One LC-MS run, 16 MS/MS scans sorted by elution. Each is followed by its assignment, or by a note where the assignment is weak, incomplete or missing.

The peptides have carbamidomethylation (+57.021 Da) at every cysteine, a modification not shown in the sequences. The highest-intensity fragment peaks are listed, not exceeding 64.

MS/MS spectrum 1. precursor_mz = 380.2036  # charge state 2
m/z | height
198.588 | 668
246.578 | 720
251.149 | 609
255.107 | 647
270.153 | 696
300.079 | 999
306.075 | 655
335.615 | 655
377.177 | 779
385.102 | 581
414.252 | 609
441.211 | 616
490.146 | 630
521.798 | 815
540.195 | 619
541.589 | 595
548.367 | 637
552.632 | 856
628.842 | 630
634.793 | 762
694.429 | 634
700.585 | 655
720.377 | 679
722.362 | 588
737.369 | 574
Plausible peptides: unidentified

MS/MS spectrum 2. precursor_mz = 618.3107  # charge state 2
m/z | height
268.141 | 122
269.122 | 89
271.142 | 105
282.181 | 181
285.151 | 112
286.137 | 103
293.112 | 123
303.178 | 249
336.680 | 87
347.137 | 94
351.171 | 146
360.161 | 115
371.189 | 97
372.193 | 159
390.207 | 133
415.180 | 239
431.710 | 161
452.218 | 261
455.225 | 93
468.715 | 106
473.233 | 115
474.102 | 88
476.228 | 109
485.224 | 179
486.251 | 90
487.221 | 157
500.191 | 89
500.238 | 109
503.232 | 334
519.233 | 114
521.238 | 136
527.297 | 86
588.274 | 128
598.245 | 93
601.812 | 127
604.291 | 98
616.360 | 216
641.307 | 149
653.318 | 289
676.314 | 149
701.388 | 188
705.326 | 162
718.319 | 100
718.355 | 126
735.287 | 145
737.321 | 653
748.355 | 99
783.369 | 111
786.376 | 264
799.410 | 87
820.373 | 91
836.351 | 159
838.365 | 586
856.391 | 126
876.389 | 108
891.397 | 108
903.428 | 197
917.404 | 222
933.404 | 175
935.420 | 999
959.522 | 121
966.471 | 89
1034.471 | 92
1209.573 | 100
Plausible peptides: unassigned

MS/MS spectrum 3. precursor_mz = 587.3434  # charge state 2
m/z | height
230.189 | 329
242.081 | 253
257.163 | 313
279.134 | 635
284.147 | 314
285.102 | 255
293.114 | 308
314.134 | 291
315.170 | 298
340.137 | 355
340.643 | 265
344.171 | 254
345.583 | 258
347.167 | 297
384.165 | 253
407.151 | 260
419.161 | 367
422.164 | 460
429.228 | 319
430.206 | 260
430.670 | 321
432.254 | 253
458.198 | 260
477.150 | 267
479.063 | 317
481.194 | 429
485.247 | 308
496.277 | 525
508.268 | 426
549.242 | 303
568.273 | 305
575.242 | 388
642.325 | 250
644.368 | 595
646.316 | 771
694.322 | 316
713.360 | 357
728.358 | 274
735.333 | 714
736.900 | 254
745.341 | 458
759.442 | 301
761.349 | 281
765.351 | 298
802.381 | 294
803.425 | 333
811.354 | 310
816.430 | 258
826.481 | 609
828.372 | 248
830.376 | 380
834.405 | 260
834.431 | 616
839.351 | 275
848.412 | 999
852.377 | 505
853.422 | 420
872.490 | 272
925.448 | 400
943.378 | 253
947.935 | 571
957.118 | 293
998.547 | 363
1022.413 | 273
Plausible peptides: no peptide assigned

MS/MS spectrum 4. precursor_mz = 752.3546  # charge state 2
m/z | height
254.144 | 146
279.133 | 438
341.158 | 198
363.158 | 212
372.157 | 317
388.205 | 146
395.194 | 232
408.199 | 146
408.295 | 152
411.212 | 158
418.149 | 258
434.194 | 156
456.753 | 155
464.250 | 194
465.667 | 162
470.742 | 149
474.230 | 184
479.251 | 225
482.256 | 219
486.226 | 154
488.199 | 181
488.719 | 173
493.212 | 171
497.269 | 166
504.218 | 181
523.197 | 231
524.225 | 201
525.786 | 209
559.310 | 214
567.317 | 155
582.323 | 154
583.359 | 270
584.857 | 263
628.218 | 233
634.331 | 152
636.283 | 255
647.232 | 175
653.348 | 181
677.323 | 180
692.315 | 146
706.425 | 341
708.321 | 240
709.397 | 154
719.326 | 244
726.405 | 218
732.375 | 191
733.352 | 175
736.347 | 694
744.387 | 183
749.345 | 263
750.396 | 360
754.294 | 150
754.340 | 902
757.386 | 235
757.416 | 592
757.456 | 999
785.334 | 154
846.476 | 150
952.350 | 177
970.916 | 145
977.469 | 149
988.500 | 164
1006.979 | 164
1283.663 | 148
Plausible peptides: unidentified

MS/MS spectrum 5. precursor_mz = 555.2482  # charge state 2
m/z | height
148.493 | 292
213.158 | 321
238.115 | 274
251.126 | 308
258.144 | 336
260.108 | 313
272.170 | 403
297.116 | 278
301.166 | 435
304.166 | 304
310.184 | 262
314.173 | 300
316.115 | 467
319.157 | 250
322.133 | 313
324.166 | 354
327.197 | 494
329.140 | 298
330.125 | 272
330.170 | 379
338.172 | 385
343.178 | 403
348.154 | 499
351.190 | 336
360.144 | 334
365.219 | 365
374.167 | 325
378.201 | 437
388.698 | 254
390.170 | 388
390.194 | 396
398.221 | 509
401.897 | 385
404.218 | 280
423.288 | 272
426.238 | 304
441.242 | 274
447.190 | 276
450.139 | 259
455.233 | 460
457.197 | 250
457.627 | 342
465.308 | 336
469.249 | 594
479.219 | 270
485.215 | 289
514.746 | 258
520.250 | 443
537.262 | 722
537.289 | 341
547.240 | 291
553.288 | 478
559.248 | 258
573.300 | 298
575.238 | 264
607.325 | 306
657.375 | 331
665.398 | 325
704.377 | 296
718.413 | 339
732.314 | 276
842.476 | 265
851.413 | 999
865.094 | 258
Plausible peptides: none found

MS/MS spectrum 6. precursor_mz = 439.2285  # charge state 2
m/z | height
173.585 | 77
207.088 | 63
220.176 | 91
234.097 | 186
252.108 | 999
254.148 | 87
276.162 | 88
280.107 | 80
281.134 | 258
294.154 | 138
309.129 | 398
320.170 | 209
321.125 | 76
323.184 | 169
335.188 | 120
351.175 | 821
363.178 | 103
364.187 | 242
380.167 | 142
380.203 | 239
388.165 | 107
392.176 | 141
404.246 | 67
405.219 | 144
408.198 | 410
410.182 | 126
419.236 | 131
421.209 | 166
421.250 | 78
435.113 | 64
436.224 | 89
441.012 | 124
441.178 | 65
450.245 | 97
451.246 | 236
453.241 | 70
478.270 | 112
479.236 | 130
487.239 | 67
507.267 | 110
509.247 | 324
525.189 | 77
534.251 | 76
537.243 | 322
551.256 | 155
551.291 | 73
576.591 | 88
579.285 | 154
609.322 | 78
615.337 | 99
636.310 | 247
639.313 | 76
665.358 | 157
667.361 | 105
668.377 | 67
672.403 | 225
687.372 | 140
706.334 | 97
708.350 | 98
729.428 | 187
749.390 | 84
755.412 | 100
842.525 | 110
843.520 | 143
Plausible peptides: none found

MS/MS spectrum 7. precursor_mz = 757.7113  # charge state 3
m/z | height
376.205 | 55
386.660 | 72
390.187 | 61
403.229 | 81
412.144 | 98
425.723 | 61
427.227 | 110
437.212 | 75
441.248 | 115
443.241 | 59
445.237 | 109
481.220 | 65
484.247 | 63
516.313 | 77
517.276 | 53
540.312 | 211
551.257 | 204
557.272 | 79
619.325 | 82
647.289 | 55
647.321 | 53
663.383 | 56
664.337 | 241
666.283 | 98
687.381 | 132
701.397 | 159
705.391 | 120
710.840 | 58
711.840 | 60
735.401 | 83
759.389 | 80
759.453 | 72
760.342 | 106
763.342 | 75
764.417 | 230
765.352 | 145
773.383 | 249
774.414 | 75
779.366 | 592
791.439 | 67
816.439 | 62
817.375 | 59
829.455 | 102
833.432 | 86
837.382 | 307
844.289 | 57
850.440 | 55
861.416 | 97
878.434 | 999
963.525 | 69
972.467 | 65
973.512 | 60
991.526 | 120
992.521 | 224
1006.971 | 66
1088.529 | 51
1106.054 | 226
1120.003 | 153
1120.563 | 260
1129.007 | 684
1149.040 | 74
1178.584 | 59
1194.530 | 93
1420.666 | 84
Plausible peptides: no peptide assigned

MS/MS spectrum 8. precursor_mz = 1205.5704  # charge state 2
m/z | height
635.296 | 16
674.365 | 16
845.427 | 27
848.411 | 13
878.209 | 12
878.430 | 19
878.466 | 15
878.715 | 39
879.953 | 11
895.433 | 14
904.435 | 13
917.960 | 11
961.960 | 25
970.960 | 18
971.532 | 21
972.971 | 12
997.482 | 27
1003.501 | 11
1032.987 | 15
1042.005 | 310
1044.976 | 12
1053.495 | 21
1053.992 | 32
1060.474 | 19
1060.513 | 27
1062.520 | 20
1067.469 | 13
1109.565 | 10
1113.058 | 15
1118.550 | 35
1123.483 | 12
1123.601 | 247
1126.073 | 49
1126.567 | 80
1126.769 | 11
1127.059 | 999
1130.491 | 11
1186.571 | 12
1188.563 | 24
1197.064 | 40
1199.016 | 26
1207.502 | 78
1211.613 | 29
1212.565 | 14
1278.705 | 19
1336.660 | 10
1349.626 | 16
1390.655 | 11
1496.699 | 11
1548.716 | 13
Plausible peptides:
#1 ESAPSLDTICLYGGTPIGQQM[Oxidation]R, probability 0.90
Peaks accounted for:
mz,ion
635.30,y(5)
845.43,y(7)
904.44,y(16)-H2O 2+
1003.50,y(9)
1053.50,y(19)-NH3 2+
1053.99,y(19)-NH3 2+ isotope
1060.51,y(10)
1197.06,precursor-NH3 2+
1336.66,y(12)
1496.70,y(13)

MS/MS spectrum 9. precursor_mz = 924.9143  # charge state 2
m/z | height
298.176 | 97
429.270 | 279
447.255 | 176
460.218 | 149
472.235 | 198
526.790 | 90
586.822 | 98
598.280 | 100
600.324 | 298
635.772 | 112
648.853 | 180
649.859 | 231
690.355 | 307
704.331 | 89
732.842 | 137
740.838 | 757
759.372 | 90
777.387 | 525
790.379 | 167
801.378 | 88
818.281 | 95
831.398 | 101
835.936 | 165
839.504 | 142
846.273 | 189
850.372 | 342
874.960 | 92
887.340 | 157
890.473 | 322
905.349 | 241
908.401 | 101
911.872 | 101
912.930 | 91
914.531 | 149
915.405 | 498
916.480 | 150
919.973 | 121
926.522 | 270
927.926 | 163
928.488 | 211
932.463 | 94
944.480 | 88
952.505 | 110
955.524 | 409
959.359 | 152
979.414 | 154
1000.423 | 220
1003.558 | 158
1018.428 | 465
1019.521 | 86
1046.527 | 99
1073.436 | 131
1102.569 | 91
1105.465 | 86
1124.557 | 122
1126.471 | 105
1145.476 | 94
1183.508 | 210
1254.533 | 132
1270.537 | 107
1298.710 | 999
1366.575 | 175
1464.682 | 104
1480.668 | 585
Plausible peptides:
#1 DHDHNNATVTPDYPPR, probability 0.35
#2 none of these, probability 0.65
Peaks accounted for:
mz,ion
732.84,y(13)-NH3 2+
887.34,b(8)-H2O
905.35,b(8)
944.48,y(8)
1105.47,b(10)
1464.68,y(13)-NH3

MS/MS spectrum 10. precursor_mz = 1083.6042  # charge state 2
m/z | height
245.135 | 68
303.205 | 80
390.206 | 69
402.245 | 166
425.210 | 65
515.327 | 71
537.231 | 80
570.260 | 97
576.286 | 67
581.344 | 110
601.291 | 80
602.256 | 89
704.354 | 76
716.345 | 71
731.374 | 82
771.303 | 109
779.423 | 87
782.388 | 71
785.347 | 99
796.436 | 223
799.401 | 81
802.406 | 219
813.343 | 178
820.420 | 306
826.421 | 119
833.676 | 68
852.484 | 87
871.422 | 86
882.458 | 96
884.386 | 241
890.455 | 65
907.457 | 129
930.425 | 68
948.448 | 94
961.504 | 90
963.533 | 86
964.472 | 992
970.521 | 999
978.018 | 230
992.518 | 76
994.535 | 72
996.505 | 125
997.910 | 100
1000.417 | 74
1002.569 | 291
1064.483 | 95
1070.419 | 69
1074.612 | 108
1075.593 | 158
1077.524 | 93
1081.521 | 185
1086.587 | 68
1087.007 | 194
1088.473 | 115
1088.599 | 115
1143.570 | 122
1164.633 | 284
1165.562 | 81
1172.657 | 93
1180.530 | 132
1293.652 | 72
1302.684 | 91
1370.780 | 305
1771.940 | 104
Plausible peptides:
#1 LLPAWNTPTGIPYNIINLR, probability 0.90
Peaks accounted for:
mz,ion
402.25,y(3)
515.33,y(4)
581.34,b(5)
796.44,b(7)
961.50,y(17)-H2O 2+
970.52,y(17) 2+
994.54,b(9)
1002.57,y(8)
1074.61,precursor-H2O 2+
1164.63,b(11)
1172.66,y(10)
1370.78,y(12)
1771.94,y(15)

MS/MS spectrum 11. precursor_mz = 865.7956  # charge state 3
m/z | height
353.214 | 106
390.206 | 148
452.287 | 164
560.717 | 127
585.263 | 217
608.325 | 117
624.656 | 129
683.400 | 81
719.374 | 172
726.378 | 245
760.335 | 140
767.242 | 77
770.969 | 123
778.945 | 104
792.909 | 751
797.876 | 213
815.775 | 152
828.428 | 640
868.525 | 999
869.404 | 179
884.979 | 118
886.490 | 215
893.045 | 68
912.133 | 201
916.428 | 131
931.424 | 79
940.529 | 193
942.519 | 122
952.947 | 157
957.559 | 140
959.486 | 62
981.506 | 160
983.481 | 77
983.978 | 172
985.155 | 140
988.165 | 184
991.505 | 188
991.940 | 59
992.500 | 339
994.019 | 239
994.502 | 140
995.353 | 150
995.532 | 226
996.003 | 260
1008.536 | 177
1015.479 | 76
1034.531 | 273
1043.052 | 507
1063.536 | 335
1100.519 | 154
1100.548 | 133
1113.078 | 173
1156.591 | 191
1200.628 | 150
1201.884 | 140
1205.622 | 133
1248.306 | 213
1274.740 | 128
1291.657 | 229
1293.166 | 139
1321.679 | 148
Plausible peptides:
#1 GLISVEDLLAPLEGQPGFNDLNKR, probability 0.90
Peaks accounted for:
mz,ion
353.21,b(4)-H2O
452.29,b(5)-H2O
792.91,y(14) 2+
828.43,y(15) 2+
884.98,y(16) 2+
940.53,b(9)
1063.54,y(19) 2+
1113.08,y(20) 2+
1156.59,y(21) 2+

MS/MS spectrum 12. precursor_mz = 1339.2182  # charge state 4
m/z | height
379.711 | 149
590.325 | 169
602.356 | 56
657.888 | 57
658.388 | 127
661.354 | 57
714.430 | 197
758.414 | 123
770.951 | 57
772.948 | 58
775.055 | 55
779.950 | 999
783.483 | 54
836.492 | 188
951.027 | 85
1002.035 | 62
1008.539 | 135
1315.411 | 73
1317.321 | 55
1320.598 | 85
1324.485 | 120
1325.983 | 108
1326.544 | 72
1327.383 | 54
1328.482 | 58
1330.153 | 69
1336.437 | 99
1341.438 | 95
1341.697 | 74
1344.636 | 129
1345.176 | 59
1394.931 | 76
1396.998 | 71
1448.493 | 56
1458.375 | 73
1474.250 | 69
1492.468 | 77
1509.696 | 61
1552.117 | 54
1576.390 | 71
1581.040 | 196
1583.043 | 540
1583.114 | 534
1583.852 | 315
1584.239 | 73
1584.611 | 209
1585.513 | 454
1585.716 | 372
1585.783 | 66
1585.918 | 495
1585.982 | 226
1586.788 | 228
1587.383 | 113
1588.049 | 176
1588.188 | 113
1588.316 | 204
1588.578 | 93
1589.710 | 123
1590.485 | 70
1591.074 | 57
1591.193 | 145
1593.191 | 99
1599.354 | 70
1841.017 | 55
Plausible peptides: no peptide assigned

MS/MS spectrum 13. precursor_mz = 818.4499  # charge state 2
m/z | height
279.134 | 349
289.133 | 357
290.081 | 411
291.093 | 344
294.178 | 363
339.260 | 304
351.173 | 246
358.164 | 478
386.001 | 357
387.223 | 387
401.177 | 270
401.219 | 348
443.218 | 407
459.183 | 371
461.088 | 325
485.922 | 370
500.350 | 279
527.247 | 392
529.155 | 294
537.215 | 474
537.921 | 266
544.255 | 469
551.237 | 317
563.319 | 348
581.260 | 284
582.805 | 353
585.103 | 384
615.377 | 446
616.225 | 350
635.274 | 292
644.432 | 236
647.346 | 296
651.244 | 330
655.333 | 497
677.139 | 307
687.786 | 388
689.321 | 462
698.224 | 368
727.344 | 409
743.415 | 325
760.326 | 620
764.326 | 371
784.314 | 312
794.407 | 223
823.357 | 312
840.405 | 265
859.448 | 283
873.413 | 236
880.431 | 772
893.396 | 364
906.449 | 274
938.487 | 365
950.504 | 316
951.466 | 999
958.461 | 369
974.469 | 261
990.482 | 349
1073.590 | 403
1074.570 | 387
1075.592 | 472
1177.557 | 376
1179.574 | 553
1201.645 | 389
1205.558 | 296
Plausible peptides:
#1 [Gln->pyro-Glu]-QPLLQTLEDDIVIR, probability 0.75
#2 none of these, probability 0.25
Peaks accounted for:
mz,ion
294.18,a(3)
500.35,y(4)
563.32,b(5)
615.38,y(5)
647.35,b(6)-NH3
859.45,y(7)
1073.59,y(9)
1201.65,y(10)

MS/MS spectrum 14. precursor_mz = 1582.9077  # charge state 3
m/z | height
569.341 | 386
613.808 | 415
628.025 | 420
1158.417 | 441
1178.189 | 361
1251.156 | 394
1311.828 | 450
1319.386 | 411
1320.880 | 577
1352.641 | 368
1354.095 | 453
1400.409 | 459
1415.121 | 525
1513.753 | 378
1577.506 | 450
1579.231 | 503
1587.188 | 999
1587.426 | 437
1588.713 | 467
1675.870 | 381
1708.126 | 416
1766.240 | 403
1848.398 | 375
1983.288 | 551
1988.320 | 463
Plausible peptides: not identified

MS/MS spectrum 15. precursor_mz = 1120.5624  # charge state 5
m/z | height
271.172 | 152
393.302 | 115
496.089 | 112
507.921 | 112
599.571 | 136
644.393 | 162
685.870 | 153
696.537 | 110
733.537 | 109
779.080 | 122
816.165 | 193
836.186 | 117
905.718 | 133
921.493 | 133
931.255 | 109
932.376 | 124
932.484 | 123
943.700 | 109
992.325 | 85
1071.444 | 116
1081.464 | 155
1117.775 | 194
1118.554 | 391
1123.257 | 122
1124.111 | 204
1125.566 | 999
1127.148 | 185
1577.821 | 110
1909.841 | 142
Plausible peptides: no peptide assigned

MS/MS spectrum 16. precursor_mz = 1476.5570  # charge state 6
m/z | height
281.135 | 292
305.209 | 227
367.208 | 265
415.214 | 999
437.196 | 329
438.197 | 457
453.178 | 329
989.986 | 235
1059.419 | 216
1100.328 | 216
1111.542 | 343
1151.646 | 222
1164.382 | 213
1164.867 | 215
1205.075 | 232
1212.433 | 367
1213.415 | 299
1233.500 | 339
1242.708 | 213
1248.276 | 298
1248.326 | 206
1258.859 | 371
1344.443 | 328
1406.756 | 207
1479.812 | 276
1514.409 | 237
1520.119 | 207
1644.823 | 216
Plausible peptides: unidentified

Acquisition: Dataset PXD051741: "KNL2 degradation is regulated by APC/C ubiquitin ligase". Taxonomy: Arabidopsis thaliana. Sample conditions: extract: IgG bead affinity purification, in-gel tryptic digest. Proteins were subjected to digestion with trypsin. Spectrometer: maXis.